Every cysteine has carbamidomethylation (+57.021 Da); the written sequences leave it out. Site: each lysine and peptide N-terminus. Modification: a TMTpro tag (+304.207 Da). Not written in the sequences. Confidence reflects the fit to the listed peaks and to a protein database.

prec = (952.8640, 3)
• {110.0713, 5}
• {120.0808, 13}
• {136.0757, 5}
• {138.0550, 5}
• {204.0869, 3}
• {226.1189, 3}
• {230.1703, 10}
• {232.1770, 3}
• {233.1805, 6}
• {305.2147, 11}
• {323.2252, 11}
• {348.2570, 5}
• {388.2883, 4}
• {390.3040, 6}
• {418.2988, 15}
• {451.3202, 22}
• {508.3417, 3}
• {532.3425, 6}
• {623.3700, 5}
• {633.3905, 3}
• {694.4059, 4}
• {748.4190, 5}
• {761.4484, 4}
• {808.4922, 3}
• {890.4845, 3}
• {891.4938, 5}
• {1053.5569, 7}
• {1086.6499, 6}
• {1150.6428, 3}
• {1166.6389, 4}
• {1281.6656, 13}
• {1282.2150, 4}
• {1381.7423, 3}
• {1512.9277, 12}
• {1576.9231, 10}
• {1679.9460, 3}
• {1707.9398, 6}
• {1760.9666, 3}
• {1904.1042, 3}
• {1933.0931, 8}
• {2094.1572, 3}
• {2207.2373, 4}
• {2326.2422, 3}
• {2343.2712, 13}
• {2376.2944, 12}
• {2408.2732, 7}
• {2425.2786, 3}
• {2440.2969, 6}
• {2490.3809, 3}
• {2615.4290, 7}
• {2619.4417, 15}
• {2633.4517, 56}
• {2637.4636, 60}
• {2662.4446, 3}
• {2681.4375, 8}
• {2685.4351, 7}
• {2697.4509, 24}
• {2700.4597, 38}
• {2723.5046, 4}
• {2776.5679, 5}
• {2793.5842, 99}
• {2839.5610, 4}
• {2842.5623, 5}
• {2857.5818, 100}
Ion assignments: 136.0757 = imm Y | 305.2147 = tag ion | 390.3040 = a1 | 418.2988 = b1 | 451.3202 = y1 | 532.3425 = b2 | 623.3700 = y3 | 633.3905 = b3 | 694.4059 = y4 | 761.4484 = b4 | 890.4845 = b5 | 1053.5569 = b6 | 1086.6499 = y8-CH4SO | 1150.6428 = y8 | 1166.6389 = b7 | 1281.6656 = b8
Sequence: INTQEYLDVLGRPM[Oxidation]VLAGDK 90%
Elemental formula: C114[13C]14H212N28[15N]4O38S; Calculated mass: 2855.5712 Da; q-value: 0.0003; Protein match: Voltage-dependent calcium channel subunit alpha-2/delta-1 (Cacna2d1, P54290); Protein's organism: Rattus norvegicus; Residues the ladder does not order: V9-R12, P13-L16, G18-D19

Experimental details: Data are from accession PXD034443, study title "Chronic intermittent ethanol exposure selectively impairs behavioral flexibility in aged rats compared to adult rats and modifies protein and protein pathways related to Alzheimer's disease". The sample was sourced from Rattus norvegicus. Recorded for this sample: material: hippocampus; time: aged (70 weeks old at start); tmt mix: ethanol gavage and water gavage rats; fraction: 8. Cleaved with trypsin. Acquired on Q Exactive HF.